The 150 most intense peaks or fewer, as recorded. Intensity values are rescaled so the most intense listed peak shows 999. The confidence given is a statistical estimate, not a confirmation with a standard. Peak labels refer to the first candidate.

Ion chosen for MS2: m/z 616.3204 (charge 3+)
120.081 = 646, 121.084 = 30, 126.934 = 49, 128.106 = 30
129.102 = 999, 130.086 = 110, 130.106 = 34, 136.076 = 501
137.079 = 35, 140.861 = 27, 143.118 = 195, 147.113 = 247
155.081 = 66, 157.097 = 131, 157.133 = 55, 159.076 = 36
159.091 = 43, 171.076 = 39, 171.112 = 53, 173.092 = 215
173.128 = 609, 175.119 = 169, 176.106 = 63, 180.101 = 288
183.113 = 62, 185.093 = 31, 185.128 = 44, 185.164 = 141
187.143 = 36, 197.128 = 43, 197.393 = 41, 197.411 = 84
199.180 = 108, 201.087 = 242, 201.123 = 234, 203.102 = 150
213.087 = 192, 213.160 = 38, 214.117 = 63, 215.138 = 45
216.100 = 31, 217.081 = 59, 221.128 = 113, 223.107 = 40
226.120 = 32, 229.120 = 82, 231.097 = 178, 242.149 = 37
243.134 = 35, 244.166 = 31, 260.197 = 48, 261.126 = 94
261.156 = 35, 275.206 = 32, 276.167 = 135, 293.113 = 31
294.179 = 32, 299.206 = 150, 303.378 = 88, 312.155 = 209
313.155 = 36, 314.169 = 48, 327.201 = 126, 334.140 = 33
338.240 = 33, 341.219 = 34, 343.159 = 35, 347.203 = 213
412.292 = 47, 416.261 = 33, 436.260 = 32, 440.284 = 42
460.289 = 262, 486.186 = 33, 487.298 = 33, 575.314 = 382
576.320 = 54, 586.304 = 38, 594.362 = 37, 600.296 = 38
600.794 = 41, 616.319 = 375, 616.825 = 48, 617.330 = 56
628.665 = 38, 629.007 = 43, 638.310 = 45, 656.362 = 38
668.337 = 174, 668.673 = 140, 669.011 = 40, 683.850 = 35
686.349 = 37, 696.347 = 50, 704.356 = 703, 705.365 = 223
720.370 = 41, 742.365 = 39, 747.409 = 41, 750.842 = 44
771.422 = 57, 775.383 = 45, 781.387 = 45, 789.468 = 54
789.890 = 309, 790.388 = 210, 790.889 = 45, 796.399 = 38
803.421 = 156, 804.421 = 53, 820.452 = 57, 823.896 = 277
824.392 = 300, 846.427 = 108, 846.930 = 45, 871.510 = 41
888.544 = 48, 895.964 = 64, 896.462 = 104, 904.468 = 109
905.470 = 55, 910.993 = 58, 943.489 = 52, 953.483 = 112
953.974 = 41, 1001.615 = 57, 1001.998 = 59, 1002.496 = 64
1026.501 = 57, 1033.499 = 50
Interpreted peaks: [(175.119, "y1"), (276.167, "y2"), (347.203, "y3"), (460.289, "y4"), (575.314, "y5"), (704.356, "y6"), (803.421, "y7"), (904.468, "y8"), (1033.499, "y9"), (157.097, "b2"), (214.117, "b3"), (327.201, "b4"), (440.284, "b5"), (656.362, "b7"), (943.489, "b10"), (686.349, "y6-18"), (1026.501, "b11-18"), (129.102, "a2"), (299.206, "a4"), (412.292, "a5"), (616.319, "precursor^3+"), (130.106, "a2 M+1"), (576.320, "y5 M+1"), (705.365, "y6 M+1"), (804.421, "y7 M+1"), (905.470, "y8 M+1")]
Call: GVGIISEGTETVEDIATR
Conf.: very strong, 99%
Lower-ranked matches: none
Mods: none
Formula: C77H131N21O31
Theoretical neutral mass: 1845.9320 Da
Matched intensity: 33%
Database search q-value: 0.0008

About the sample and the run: Cleavage enzyme: trypsin. Precursors were fragmented using HCD.